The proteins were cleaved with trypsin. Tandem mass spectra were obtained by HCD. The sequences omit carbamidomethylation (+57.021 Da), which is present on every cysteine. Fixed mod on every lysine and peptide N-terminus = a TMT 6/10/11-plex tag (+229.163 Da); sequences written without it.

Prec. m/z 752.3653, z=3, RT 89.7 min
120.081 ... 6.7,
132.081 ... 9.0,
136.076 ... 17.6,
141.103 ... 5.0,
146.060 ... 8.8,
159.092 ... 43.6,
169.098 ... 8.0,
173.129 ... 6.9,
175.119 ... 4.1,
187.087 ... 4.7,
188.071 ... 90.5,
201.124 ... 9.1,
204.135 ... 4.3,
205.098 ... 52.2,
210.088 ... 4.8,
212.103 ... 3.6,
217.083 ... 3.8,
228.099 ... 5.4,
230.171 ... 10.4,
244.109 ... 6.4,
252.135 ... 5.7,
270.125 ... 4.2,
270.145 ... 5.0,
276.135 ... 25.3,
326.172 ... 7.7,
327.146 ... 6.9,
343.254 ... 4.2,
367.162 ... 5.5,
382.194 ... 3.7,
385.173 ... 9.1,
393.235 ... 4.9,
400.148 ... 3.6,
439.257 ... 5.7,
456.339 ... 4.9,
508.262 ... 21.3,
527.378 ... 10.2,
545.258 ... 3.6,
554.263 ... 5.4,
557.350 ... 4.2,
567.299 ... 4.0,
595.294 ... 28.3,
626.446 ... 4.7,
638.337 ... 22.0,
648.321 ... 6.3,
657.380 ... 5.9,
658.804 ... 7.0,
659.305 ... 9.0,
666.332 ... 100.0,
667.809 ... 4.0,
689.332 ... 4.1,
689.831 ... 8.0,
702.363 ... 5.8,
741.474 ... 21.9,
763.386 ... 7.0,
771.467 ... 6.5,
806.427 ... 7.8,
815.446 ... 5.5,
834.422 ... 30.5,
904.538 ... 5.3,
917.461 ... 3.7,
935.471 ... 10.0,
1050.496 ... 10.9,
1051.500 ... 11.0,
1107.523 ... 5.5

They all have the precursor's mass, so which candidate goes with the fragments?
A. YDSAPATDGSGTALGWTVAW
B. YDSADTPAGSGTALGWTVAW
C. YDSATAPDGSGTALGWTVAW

YDSAPATDGSGTALGWTVAW (A).

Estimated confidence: almost certain, 99%
Fragment ions:
666.332: b4+
205.098: y1+
159.092: immonium W
834.422: b6+
595.294: b3+
276.135: y2+
638.337: a4+
508.262: b2+
136.076: immonium Y
1051.500: b8+ isotope
1050.496: b8+
230.171: tag ion
935.471: b7+
201.124: int. TV
385.173: int. PATD
169.098: int. AP
806.427: a6+
763.386: b5+
173.129: int. TV-CO
244.109: int. GW
648.321: b4-H2O+
252.135: int. PAT-H2O
1107.523: b9+
141.103: int. AP-CO
270.145: int. PAT
393.235: b1+
187.087: y1-H2O+
567.299: a3+
217.083: int. TD
917.461: b7-H2O+